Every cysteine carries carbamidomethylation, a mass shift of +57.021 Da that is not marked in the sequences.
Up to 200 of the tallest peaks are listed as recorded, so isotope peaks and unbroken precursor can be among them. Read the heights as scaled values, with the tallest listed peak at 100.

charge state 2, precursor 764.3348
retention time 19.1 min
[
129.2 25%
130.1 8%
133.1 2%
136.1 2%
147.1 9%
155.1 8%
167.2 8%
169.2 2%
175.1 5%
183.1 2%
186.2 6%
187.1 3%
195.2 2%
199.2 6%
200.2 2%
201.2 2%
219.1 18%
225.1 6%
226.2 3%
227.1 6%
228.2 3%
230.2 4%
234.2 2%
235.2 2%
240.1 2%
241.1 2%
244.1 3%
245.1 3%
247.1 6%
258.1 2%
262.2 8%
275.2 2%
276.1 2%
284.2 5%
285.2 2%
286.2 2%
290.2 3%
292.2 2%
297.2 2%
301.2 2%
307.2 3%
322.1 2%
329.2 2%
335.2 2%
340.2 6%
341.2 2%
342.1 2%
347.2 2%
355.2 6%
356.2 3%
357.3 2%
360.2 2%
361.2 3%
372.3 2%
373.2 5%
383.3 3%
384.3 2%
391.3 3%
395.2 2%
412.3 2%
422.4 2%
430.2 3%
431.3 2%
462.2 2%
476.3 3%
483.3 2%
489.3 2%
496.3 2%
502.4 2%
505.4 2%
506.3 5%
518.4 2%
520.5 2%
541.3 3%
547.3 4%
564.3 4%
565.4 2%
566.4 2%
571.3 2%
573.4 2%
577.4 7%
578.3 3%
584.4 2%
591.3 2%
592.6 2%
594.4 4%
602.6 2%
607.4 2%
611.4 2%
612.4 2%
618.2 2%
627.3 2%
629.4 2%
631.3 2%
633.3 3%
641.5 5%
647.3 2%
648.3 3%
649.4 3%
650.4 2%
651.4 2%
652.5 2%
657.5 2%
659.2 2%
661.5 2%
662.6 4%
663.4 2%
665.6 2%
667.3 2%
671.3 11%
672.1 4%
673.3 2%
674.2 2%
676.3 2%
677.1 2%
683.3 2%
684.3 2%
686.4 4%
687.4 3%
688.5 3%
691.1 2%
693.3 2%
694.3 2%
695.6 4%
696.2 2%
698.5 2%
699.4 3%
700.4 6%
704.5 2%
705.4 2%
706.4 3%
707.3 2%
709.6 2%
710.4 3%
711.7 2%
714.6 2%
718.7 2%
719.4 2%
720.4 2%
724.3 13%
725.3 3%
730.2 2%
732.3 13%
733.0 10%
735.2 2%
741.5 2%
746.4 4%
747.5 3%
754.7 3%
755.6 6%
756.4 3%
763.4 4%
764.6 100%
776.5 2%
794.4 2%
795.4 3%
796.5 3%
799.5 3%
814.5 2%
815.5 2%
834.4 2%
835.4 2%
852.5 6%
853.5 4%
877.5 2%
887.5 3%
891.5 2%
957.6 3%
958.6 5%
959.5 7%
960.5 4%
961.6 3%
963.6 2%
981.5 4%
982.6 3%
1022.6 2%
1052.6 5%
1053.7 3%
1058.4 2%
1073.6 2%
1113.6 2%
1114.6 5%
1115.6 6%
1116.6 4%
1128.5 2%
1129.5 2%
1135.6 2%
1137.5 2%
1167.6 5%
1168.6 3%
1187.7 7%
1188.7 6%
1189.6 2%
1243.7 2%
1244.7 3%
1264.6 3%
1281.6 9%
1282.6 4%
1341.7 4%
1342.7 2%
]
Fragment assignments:
- 129.2: y1-H2O
- 219.1: a2
- 724.3: y6
- 1281.6: y11
- 147.1: y1
- 262.2: y2
- 577.4: y5
- 247.1: b2
- 755.6: prec-H2O++
- 852.5: y7
- 1052.6: y9
- 506.3: y4
- 1167.6: y10
- 547.3: b5
- 981.5: y8
- 1282.6: y11 isotope
- 853.5: y7 isotope
- 391.3: y3
- 476.3: b4
- 1053.7: y9 isotope
- 361.2: b3
- 725.3: y6 isotope
- 578.3: y5 isotope
- 1168.6: y10 isotope
- 982.6: y8 isotope
- 676.3: b6
- 659.2: b6-NH3
- 489.3: y4-NH3
- 1022.6: b9
- 1137.5: b10
- 834.4: y7-H2O
Proposed sequence: M[Oxidation]VNDAEKFADEDK 99%
Precursor error: -0.6 ppm
Backbone bonds with an ion: 11 of 12
Protein's organism: Exaiptasia diaphana
Order taken from the database: M1-V2

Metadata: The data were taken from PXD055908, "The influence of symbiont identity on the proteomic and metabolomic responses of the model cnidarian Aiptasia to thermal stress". Source species: Exaiptasia diaphana. Recorded for this sample: material: host tissue fraction (symbionts removed). Protein digestion was performed with trypsin. MS2 spectra: HCD, acquired on Orbitrap Fusion Lumos. The fragment scans are low resolution (about ±0.5 m/z).